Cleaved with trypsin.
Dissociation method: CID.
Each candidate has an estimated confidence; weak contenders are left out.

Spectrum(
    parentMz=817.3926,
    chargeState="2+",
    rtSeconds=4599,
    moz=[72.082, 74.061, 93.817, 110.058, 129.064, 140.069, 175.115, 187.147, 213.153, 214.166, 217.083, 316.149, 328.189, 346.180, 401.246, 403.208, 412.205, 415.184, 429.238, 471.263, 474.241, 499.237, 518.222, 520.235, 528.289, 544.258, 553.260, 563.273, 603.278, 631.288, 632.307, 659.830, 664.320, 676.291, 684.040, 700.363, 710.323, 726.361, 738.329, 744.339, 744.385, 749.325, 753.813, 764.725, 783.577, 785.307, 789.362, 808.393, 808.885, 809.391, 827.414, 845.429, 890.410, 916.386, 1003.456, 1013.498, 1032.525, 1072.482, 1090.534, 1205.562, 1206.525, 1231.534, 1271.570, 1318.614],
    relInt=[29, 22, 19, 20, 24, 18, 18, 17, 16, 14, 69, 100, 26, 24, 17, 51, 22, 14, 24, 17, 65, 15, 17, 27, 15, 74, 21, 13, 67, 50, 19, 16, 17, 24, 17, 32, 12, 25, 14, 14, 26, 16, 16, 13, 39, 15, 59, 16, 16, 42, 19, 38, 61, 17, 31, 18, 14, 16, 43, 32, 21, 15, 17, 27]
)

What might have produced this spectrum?
* TDVLDSLTWEAGGNR [0.99]

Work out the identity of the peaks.
346.18 -> y3+; 403.21 -> y4+; 474.24 -> y5+; 603.28 -> y6+; 789.36 -> y7+; 890.41 -> y8+; 1090.53 -> y10+; 1205.56 -> y11+; 1318.61 -> y12+; 659.83 -> y12++; 217.08 -> b2+; 316.15 -> b3+; 429.24 -> b4+; 544.26 -> b5+; 631.29 -> b6+; 744.39 -> b7+; 845.43 -> b8+; 700.36 -> y13-H2O++; 726.36 -> b7-H2O+; 827.41 -> b8-H2O+; 1013.50 -> b9-H2O+; 74.06 -> a1+; 808.39 -> prec-H2O++; 808.89 -> prec-NH3++; 129.06 -> internal AG; 72.08 -> immonium V

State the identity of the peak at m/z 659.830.
The annotation at m/z 659.830 is y12++, which stands for the last 12 residues (LDSLTWEAGGNR), charge 2+.

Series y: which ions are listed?
y3, y4, y5, y6, y7, y8, y10, y11 and y12.

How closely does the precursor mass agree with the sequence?
By calculation the m/z is 817.3945, which means an error of -2.3 ppm.